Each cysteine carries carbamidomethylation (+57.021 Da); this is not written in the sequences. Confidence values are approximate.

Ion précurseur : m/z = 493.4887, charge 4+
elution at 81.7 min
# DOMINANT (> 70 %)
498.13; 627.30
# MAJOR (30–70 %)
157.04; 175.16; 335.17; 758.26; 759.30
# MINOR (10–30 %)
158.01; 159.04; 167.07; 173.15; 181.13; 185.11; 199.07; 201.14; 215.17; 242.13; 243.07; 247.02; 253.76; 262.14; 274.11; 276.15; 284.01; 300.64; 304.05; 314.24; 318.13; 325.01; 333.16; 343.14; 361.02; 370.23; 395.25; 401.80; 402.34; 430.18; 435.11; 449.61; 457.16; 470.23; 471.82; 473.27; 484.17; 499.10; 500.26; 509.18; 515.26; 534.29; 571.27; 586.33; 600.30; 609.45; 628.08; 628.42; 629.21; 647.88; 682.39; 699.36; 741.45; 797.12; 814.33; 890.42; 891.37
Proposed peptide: IQKLESDISAQMEYCR
Match confidence: firm, 99%
Elemental formula: C82H135N23O29S2
Matched intensity: 38%
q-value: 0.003
Protein: Fibrinogen beta chain (Fgb, Q8K0E8)
Taxon: Mus musculus
Precursor neutral mass: 1969.926 Da
Peak assignments: 627.30 (y_4), 498.13 (y_3), 175.16 (y_1), 758.26 (y_5), 335.17 (y_2), 157.04 (y_1-H2O), 814.33 (b_7), 499.10 (y_3 iso1), 242.13 (b_2), 370.23 (b_3), 318.13 (y_2-NH3), 699.36 (b_6), 682.39 (b_6-NH3)

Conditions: The sample originates from Mus musculus. Peptides were produced with trypsin as the protease. Low-resolution MS/MS; allow 0.5 m/z on fragment masses.